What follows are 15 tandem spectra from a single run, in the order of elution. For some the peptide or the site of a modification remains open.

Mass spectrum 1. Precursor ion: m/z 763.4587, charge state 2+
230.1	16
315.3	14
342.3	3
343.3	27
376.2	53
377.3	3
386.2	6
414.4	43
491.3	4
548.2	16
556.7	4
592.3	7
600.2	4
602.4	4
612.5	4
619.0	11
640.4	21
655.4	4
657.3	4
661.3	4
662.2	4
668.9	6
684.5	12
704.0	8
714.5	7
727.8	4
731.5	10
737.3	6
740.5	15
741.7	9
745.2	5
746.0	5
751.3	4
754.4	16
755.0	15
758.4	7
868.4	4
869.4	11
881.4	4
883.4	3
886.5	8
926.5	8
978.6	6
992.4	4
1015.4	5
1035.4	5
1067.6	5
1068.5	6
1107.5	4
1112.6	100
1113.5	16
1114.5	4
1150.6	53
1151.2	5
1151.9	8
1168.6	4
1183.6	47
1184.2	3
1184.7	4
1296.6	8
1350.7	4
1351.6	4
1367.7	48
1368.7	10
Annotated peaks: 315.3 [a(1)]; 343.3 [b(1)]; 376.2 [y(1)]; 377.3 [y(1) isotope]; 386.2 [a(2)]; 414.4 [b(2)]; 491.3 [y(2)]; 548.2 [y(3)]; 592.3 [y(9)^2+]; 640.4 [b(4)]; 661.3 [y(4)]; 740.5 [y(5)-18 or a(5)]; 751.3 [b(5)-17]; 754.4 [p-18^2+]; 758.4 [y(5)]; 868.4 [y(6)-18]; 869.4 [y(6)-17]; 886.5 [y(6)]; 978.6 [b(7)]; 1112.6 [y(8)]; 1113.5 [y(8) isotope]; 1150.6 [b(9)]; 1183.6 [y(9)]
Sequence: [TMT6plex]-IAPEQPLGDK[TMT6plex]
Certainty: almost certain
Precursor error: +7.3 ppm
Source protein: Intermembrane phospholipid transport system binding protein MlaC (mlaC, P0ADV7)
Species: Escherichia coli
Observed mass: 1524.903 Da
Specificity: one end was not made by the enzyme
Residues the ladder does not order: P3-E4

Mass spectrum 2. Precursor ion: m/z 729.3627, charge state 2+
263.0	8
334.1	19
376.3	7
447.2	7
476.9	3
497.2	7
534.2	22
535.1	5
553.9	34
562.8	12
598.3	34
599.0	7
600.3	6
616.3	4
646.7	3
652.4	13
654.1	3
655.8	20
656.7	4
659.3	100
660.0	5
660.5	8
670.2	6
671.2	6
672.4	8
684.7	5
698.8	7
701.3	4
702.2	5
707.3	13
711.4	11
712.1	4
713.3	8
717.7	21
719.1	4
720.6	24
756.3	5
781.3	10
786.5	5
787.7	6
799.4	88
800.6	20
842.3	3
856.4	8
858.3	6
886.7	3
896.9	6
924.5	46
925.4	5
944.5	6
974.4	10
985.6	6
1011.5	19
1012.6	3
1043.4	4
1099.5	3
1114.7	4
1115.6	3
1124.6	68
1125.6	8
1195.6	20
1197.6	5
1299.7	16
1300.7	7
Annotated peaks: 263.0 [y(2)]; 334.1 [y(3)]; 447.2 [y(4)]; 534.2 [y(5)]; 535.1 [y(5) isotope]; 659.3 [b(3)]; 702.2 [y(7)]; 720.6 [p-18^2+]; 756.3 [b(4)]; 781.3 [y(8)-18]; 799.4 [y(8)]; 924.5 [b(6)]; 925.4 [b(6) isotope]; 985.6 [y(9)]; 1011.5 [b(7)]; 1012.6 [b(7) isotope]; 1099.5 [y(10)]; 1124.6 [b(8)]; 1125.6 [b(8) isotope]; 1195.6 [b(9)]
Sequence: [TMT6plex]-ENWPPASIADE
Certainty: almost certain
Precursor error: +4.9 ppm
Source protein: DNA-directed RNA polymerase subunit alpha (rpoA, P0A7Z6)
Species: Escherichia coli
Observed mass: 1456.711 Da
Specificity: one end was not made by the enzyme
Residues the ladder does not order: P5-A6, D10-E11

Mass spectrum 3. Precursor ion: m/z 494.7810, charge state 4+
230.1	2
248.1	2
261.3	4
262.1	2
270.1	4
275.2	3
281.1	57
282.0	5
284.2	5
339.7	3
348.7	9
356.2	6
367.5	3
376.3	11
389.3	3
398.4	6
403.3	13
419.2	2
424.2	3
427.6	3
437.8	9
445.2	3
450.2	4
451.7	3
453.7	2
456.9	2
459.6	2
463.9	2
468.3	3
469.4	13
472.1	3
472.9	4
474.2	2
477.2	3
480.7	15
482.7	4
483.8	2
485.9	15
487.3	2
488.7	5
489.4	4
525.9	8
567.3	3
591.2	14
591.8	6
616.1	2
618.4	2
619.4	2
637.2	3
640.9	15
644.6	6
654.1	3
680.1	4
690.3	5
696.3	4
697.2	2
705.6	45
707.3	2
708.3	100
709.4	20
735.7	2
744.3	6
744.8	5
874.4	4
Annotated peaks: 348.7 [b(4)^2+]; 376.3 [y(1)]; 463.9 [b(6)^2+]; 468.3 [b(2)]; 469.4 [y(6)^2+]; 489.4 [y(2)]; 525.9 [y(7)^2+]; 567.3 [b(3)]; 591.2 [y(8)^2+]; 640.9 [y(9)^2+]; 696.3 [b(4)]; 697.2 [b(4) isotope]; 705.6 [y(10)^2+]
Sequence: [TMT6plex]-HTVEVMIPEAEIK[TMT6plex], carrying a sodium ion in place of a proton (+21.982 Da) at an undetermined site
Certainty: highly likely
Source protein: Hypoxanthine phosphoribosyltransferase (hpt, P0A9M2)
Species: Escherichia coli
Observed mass: 1975.095 Da

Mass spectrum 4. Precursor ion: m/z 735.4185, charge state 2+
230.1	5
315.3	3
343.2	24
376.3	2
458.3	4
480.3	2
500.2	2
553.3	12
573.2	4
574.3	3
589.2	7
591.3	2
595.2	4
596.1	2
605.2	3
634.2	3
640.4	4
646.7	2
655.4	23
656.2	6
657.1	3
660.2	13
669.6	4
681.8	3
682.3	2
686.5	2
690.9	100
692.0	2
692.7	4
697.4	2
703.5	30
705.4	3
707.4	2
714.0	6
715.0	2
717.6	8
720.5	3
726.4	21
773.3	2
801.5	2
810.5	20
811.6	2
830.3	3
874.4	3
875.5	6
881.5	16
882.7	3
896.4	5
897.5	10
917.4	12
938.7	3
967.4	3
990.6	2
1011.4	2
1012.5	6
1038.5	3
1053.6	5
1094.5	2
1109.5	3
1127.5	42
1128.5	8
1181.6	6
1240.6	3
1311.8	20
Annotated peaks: 315.3 [a(1)]; 343.2 [b(1)]; 553.3 [b(3)]; 589.2 [y(6)]; 640.4 [b(4)]; 660.2 [y(7)]; 697.4 [b(5)]; 726.4 [p-18^2+]; 773.3 [y(8)]; 810.5 [b(6)]; 811.6 [b(6) isotope]; 830.3 [y(9)]; 881.5 [b(7)]; 882.7 [b(7) isotope]; 917.4 [y(10)]; 938.7 [b(8)]; 1012.5 [y(11)-18]; 1053.6 [b(9)]; 1109.5 [y(12)-18]; 1127.5 [y(12)]; 1128.5 [y(12) isotope]; 1181.6 [b(10)]
Sequence: [TMT6plex]-IPISGIAGDQQAA
Certainty: almost certain
Precursor error: +9.2 ppm
Source protein: Glycerol kinase (glpK, P0A6F4)
Species: Escherichia coli
Observed mass: 1468.822 Da
Specificity: one end was not made by the enzyme
Residues the ladder does not order: P2-I3, Q11-A13

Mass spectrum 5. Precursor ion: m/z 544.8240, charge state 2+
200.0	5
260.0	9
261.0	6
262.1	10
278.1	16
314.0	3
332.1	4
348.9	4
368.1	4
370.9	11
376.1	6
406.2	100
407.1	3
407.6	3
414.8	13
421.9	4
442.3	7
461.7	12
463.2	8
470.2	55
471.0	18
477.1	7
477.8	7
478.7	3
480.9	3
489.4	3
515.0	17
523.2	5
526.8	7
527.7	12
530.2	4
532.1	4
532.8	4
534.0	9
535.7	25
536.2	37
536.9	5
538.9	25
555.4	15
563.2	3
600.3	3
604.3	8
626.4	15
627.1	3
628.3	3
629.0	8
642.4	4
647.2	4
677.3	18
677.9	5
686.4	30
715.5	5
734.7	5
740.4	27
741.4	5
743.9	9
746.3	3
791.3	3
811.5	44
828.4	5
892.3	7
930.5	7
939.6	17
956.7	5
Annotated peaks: 260.0 [y(2)-18]; 278.1 [y(2)]; 332.1 [y(3)-17]; 442.3 [b(2)]; 463.2 [y(4)]; 536.2 [p-18^2+]; 555.4 [b(3)]; 626.4 [b(4)]; 647.2 [y(6)]; 740.4 [b(5)]; 741.4 [b(5) isotope]; 746.3 [y(7)]; 811.5 [b(6)]; 939.6 [b(7)]
Sequence: [TMT6plex]-LVLANAQM
Certainty: almost certain
Precursor error: +6.6 ppm
Source protein: Aerobic glycerol-3-phosphate dehydrogenase (glpD, P13035)
Species: Escherichia coli
Observed mass: 1087.633 Da
Specificity: one end was not made by the enzyme
Residues the ladder does not order: none

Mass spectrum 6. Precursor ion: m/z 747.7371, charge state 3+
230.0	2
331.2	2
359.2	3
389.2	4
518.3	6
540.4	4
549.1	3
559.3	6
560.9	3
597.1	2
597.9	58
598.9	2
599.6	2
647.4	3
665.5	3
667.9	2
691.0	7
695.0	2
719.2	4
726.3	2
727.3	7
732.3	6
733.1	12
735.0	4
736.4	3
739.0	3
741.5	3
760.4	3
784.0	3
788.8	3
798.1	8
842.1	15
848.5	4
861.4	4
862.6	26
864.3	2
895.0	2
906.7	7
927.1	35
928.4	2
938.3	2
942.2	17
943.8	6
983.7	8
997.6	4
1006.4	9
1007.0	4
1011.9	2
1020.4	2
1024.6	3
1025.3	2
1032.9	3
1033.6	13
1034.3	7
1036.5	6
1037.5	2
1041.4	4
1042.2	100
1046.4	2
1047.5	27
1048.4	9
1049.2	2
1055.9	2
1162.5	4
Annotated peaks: 359.2 [b(1)]; 389.2 [y(3)]; 518.3 [y(4)]; 559.3 [b(3)]; 597.9 [b(6)^2+]; 647.4 [y(5)]; 691.0 [b(7)^2+]; 741.5 [b(8)^2+]; 798.1 [b(9)^2+]; 842.1 [y(11)^2+]; 861.4 [y(7)]; 862.6 [b(10)^2+]; 906.7 [y(12)^2+]; 927.1 [b(11)^2+]; 942.2 [y(13)^2+]; 983.7 [b(12)^2+]; 1047.5 [y(8)]; 1048.4 [y(8) isotope]; 1162.5 [y(9)]
Sequence: [TMT6plex]-EAEYK[TMT6plex]DWTIEQ[Deamidated]ITR
Certainty: almost certain
Precursor error: +7.3 ppm
Source protein: Tryptophanase (tnaA, Q8XB34)
Species: Escherichia coli
Observed mass: 2240.189 Da
Residues the ladder does not order: Y4-K5, T13-R14

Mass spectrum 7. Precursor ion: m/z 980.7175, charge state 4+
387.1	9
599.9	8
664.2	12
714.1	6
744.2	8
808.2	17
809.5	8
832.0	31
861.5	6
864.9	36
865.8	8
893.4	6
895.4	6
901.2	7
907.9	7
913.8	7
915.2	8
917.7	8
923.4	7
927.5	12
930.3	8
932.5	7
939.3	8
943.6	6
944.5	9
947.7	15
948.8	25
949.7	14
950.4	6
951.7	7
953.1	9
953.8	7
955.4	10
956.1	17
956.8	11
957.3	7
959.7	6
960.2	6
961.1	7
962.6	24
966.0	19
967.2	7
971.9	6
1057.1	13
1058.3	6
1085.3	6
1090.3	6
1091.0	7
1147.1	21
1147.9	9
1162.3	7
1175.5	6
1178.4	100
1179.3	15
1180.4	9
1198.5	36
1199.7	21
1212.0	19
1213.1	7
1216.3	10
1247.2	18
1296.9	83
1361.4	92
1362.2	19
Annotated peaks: 387.1 [y(3)]; 599.9 [y(11)^2+]; 664.2 [y(12)^2+]; 861.5 [y(16)-18^2+]; 901.2 [y(8)]; 955.4 [y(9)-17 or y(25)-17^3+]; 1147.1 [b(18)^2+]; 1198.5 [y(11)]; 1199.7 [y(11) isotope]; 1212.0 [b(19)^2+]; 1247.2 [b(20)^2+]; 1296.9 [b(21)^2+]; 1361.4 [b(22)^2+]
Sequence: [TMT6plex]-TPEGQAPEEIIM[Oxidation]DQHEEIEAVEPEASAEQVDPR via the M+1 peak
Certainty: about even
Also possible: [TMT6plex]-TPEGQAPEEIIM[Oxidation]DQ[Deamidated]HEEIEAVEPEASAEQVDPR [less likely]; [TMT6plex]-TPEGQ[Deamidated]APEEIIM[Oxidation]DQHEEIEAVEPEASAEQVDPR [less likely]
Observed mass: 3918.841 Da (M+1 peak)

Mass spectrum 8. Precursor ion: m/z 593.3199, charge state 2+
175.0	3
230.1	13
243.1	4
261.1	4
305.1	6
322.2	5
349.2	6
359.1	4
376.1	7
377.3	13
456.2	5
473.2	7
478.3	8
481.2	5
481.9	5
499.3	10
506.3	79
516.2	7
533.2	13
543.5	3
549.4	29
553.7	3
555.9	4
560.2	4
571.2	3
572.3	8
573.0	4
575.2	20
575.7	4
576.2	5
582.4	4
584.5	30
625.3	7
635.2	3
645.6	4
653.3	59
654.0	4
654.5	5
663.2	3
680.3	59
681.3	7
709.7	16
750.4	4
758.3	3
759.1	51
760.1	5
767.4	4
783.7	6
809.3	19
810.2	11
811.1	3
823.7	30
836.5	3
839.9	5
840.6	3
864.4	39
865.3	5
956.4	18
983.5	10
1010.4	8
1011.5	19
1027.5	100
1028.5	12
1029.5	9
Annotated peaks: 175.0 [y(1)]; 305.1 [y(2)-17]; 322.2 [y(2)]; 349.2 [a(1)]; 377.3 [b(1)]; 478.3 [a(2)]; 506.3 [b(2)]; 516.2 [y(4)-17]; 533.2 [y(4)]; 584.5 [p-18^2+]; 625.3 [a(3)]; 653.3 [b(3)]; 663.2 [y(5)-17]; 680.3 [y(5)]; 681.3 [y(5) isotope]; 750.4 [b(4)]; 809.3 [y(6)]; 810.2 [y(6) isotope]; 864.4 [b(5)]; 865.3 [b(5) isotope]; 983.5 [a(6)]; 1011.5 [b(6)]
Sequence: [TMT6plex]-FEFPNFR
Certainty: almost certain
Precursor error: +6.0 ppm
Source protein: Phosphoglycerate kinase (pgk, Q8XD03)
Species: Escherichia coli
Observed mass: 1184.625 Da
Specificity: one end was not made by the enzyme
Residues the ladder does not order: none

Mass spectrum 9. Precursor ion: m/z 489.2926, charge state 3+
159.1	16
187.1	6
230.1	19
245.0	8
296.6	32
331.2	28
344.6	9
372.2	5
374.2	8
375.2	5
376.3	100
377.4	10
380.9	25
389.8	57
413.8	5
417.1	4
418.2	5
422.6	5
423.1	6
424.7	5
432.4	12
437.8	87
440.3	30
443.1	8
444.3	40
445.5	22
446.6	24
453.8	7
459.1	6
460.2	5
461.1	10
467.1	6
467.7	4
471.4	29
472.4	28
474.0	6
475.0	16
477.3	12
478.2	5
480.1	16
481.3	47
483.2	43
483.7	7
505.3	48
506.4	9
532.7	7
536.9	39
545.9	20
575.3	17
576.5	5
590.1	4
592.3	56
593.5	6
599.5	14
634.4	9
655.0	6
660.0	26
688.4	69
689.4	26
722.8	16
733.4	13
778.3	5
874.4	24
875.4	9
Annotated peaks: 159.1 [W immonium]; 296.6 [y(3)^2+]; 344.6 [b(4)^2+]; 376.3 [y(1)]; 377.4 [y(1) isotope]; 389.8 [y(4)^2+]; 437.8 [b(5)^2+]; 444.3 [b(2)-18]; 446.6 [y(5)^2+]; 481.3 [b(6)^2+]; 483.2 [p-18^3+]; 505.3 [y(2)]; 506.4 [y(2) isotope]; 536.9 [b(7)-18^2+]; 545.9 [b(7)^2+]; 575.3 [b(3)]; 592.3 [y(3)]; 593.5 [y(3) isotope]; 688.4 [b(4)]; 689.4 [b(4) isotope]; 778.3 [y(4)]; 874.4 [b(5) or y(5)-17]
Sequence: [TMT6plex]-MTILWSEK[TMT6plex]
Certainty: almost certain
Precursor error: +9.8 ppm
Source protein: Formate acetyltransferase 1 (pflB, P09373)
Species: Escherichia coli
Observed mass: 1464.856 Da
Specificity: one end was not made by the enzyme
Residues the ladder does not order: M1-I3

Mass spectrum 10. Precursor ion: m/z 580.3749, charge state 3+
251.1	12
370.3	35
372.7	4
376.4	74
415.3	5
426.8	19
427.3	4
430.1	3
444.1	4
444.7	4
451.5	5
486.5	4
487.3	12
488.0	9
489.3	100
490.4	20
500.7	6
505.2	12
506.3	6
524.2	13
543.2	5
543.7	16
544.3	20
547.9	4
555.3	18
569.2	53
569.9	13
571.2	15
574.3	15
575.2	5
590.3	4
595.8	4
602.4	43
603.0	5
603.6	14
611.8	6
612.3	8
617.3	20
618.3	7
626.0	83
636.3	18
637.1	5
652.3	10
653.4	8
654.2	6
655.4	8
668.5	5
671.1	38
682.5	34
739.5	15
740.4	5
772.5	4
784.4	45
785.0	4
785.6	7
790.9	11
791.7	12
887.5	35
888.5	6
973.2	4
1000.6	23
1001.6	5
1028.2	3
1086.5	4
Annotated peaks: 370.3 [y(4)^2+]; 376.4 [y(1)]; 415.3 [b(2)]; 426.8 [y(5)^2+]; 489.3 [y(2)]; 490.4 [y(2) isotope]; 500.7 [b(7)^2+]; 569.2 [b(8)^2+]; 602.4 [y(3)]; 617.3 [b(9)-17^2+ or b(9)-18^2+]; 626.0 [b(9)^2+]; 682.5 [b(10)^2+]; 739.5 [y(4)]; 740.4 [y(4) isotope]; 772.5 [b(5)]; 887.5 [b(6)]; 888.5 [b(6) isotope]; 1000.6 [b(7)]; 1001.6 [b(7) isotope]
Sequence: K[TMT6plex]GPFIDLHLLK[TMT6plex]
Certainty: highly likely
Also possible: [TMT6plex]-KGPFIDLHLLK[TMT6plex] [less likely]
Too few site-determining ions to place the modification firmly.
Precursor error: +6.8 ppm
Source protein: Small ribosomal subunit protein uS19 (rpsS, P0A7U5)
Species: Escherichia coli
Observed mass: 1738.103 Da
Residues the ladder does not order: K1-G2, P3-I5

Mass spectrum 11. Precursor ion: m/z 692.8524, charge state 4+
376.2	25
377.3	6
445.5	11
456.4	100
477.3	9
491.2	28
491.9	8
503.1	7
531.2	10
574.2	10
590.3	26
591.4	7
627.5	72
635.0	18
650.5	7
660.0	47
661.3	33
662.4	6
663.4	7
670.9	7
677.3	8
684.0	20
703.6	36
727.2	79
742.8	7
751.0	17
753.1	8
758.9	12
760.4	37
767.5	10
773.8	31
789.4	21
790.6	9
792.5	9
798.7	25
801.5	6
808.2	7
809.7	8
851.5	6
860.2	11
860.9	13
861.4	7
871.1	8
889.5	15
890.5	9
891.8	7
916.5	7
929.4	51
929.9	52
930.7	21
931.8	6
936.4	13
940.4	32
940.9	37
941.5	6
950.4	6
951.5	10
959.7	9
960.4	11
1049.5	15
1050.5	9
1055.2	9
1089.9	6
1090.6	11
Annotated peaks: 376.2 [y(1)]; 377.3 [y(1) isotope]; 491.2 [y(2)]; 574.2 [y(12)^3+]; 590.3 [y(3)]; 591.4 [y(3) isotope]; 635.0 [y(9)^2+]; 661.3 [y(4)]; 662.4 [y(4) isotope]; 703.6 [y(10)^2+ or y(15)^3+]; 751.0 [b(10)^2+]; 767.5 [y(11)^2+]; 789.4 [b(5)]; 790.6 [b(5) isotope]; 792.5 [y(5)]; 851.5 [y(12)-18^2+]; 860.9 [y(12)^2+]; 889.5 [y(6)]; 890.5 [y(6) isotope]; 936.4 [b(6)]; 940.9 [b(13)^2+]; 1049.5 [b(7)]; 1050.5 [b(7) isotope]; 1055.2 [y(15)^2+]
Sequence: [TMT6plex]-ITESEFLWQHNQDPMAVDK[TMT6plex] with a sodium ion in place of a proton (+21.982 Da) (unlocalised)
Certainty: highly likely
Source protein: Transaldolase B (talB, P0A871)
Species: Escherichia coli
Observed mass: 2767.380 Da

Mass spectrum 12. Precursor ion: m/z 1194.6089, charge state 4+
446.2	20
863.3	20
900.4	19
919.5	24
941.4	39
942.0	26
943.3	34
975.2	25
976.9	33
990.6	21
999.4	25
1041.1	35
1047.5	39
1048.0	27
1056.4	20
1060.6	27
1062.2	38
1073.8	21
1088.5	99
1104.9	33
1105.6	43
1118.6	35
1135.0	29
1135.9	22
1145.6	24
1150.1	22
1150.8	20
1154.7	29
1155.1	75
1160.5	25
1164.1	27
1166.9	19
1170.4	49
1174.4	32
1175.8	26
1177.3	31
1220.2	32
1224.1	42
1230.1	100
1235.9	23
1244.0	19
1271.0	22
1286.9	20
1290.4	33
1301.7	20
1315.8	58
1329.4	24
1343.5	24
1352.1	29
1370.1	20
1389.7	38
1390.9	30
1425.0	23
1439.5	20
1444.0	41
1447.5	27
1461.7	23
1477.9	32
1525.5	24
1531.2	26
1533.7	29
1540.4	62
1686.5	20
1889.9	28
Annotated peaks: 446.2 [b(2)]; 900.4 [b(6)-18 or y(6)-18]; 941.4 [y(12)^2+]; 975.2 [b(7)]; 1047.5 [y(7)]; 1088.5 [b(8)]; 1104.9 [y(15)^2+]; 1118.6 [y(8)]; 1230.1 [y(25)^3+]; 1244.0 [y(17)^2+]; 1389.7 [b(20)^2+]; 1444.0 [y(31)^3+]; 1447.5 [b(21)^2+]
Sequence: [TMT6plex]-DTPQSC[Carbamidomethyl]GLPPIEEYK[TMT6plex]NDYPDDYNEK[TMT6plex]AEQELTAK[TMT6plex] via the M+1 peak
Certainty: about even
Also possible: [TMT6plex]-DTPQSC[Carbamidomethyl]GLPPIEEYK[TMT6plex]NDYPDDYN[Deamidated]EK[TMT6plex]AEQELTAK[TMT6plex] [less likely]; [TMT6plex]-DTPQSC[Carbamidomethyl]GLPPIEEYK[TMT6plex]N[Deamidated]DYPDDYNEK[TMT6plex]AEQELTAK[TMT6plex] [less likely]
A deamidated peptide is hard to tell from a heavier isotope of the unmodified one.
Source protein: Glycerol-3-phosphate transporter (glpT, P08194)
Species: Escherichia coli
Observed mass: 4774.406 Da (M+1 peak)

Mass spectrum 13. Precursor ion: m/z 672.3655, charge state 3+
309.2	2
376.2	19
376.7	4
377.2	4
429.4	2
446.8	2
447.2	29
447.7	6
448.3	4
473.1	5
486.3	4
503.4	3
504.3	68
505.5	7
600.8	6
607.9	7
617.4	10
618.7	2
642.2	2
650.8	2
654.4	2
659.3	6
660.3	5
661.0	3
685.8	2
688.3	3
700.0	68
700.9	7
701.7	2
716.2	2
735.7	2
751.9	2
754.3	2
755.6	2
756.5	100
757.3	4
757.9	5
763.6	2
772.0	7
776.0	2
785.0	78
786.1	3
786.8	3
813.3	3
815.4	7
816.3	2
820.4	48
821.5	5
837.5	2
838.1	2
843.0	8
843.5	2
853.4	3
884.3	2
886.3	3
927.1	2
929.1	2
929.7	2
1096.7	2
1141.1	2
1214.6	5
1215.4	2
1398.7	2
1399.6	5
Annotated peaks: 309.2 [y(4)^2+]; 376.2 [y(1)]; 447.2 [y(2)]; 473.1 [b(5)]; 486.3 [y(3)-18]; 504.3 [y(3)]; 505.5 [y(3) isotope]; 600.8 [y(10)^2+]; 607.9 [b(12)^2+]; 617.4 [y(4)]; 659.3 [b(6)]; 700.0 [b(14)^2+]; 716.2 [b(7)]; 756.5 [b(15)^2+]; 772.0 [y(13)^2+]; 785.0 [b(16)^2+]; 815.4 [b(8)]; 816.3 [b(8) isotope]; 820.4 [b(17)^2+]; 843.0 [y(15)^2+]; 886.3 [b(9)]; 1214.6 [b(12)]; 1215.4 [b(12) isotope]; 1398.7 [b(14)]
Sequence: NSEAAWGVAQEAIAIGAK[TMT6plex]
Certainty: almost certain
Precursor error: +3.0 ppm
Source protein: Uncharacterized protein YccU (yccU, P75874)
Species: Escherichia coli
Observed mass: 2014.075 Da
Residues the ladder does not order: N1-E3, Q10-A12, I13-A14

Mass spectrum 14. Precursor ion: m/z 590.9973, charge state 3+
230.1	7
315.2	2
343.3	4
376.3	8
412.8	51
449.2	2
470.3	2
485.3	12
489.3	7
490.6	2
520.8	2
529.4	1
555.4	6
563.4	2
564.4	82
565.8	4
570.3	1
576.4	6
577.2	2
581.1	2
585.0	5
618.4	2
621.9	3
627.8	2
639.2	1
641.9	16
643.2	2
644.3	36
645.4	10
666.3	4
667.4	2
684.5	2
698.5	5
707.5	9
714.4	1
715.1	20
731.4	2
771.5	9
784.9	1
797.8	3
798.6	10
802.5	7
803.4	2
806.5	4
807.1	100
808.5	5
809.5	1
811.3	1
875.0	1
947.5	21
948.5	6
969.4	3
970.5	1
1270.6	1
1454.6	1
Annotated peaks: 315.2 [a(1)]; 343.3 [b(1)]; 376.3 [y(1)]; 485.3 [b(6)^2+]; 489.3 [y(2)]; 555.4 [y(8)-18^2+]; 564.4 [y(8)^2+]; 585.0 [p-18^3+]; 621.9 [y(9)^2+]; 641.9 [b(9)^2+]; 644.3 [b(3)]; 645.4 [b(3) isotope]; 698.5 [b(10)^2+]; 715.1 [y(10)^2+]; 802.5 [y(5)]; 803.4 [y(5) isotope]; 969.4 [b(6)]; 970.5 [b(6) isotope]
Sequence: [TMT6plex]-IWDSTDALELK[TMT6plex] and a sodium ion in place of a proton (+21.982 Da), position not fixed by the fragments
Certainty: highly likely
Source protein: Dihydrolipoyl dehydrogenase (lpdA, P0A9P2)
Species: Escherichia coli
Observed mass: 1769.970 Da

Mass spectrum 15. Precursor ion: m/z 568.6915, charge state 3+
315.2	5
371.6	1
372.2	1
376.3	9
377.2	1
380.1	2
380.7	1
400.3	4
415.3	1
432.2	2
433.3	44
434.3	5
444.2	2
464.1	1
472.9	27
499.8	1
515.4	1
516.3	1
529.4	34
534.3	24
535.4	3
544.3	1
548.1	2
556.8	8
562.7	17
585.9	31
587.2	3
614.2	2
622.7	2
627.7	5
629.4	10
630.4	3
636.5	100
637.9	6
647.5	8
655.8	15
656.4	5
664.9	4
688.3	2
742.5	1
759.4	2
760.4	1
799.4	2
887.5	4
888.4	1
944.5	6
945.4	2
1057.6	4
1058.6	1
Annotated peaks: 376.3 [y(1)]; 400.3 [y(6)-18^2+]; 433.3 [y(2)]; 434.3 [y(2) isotope]; 472.9 [b(7)^2+]; 529.4 [b(8)^2+]; 534.3 [y(3)]; 535.4 [y(3) isotope]; 562.7 [p-18^3+]; 585.9 [b(9)^2+]; 629.4 [y(4)-18]; 636.5 [b(10)^2+]; 647.5 [y(4)]; 688.3 [b(4)]; 759.4 [b(5)]; 887.5 [b(6)]; 888.4 [b(6) isotope]; 944.5 [b(7)]; 945.4 [b(7) isotope]; 1057.6 [b(8)]; 1058.6 [b(8) isotope]
Sequence: [TMT6plex]-FTPLAQGLLTGK[TMT6plex]
Certainty: almost certain
Precursor error: +8.2 ppm
Source protein: L-glyceraldehyde 3-phosphate reductase (gpr, Q8X529)
Species: Escherichia coli
Observed mass: 1703.053 Da
Specificity: one end was not made by the enzyme
Residues the ladder does not order: F1-L4

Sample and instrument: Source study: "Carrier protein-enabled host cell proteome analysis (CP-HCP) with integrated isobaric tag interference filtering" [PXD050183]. Biological source: Escherichia coli. Sample details: strain: DH5-alpha; material: cell lysate digest; medium: LB broth. enzyme=trypsin. Spectra from Orbitrap Fusion, fragmentation method CID. Low-resolution MS/MS; allow 0.5 m/z on fragment masses.